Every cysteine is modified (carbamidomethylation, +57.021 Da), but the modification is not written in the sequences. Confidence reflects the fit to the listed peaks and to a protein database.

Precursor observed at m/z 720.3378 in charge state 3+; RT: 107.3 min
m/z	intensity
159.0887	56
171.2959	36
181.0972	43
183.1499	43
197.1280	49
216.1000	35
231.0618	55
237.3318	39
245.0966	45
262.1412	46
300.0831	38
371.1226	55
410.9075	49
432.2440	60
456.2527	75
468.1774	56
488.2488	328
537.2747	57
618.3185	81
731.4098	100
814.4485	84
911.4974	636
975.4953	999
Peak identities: y2+ 262.1412; y4+ 432.2440; y5+ 618.3185; y6+ 731.4098; y8+ 975.4953; y8++ 488.2488; b2+ 231.0618; y7-CH4SO+ 814.4485; y8-CH4SO+ 911.4974; y8-CH4SO++ 456.2527; b3-H2O+ 300.0831; VP internal 197.1280; PM(ox) internal 245.0966
Leading candidate: DDSYNTLEFVPM(ox)LWGIDK
Est. probability: 90%
Formula: C98H143N21O32S
Calculated mass: 2157.9929 Da
Intensity explained: 85%
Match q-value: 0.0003
Species: Sordaria macrospora
Neutral mass: 2157.992 Da
Order not fixed by the main ion series: S3-V10, P11-M12, G15-I16, D17-K18

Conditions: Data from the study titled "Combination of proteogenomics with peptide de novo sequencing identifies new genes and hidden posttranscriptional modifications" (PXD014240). The sample was taken from Sordaria macrospora. Peptides were generated by digestion with trypsin.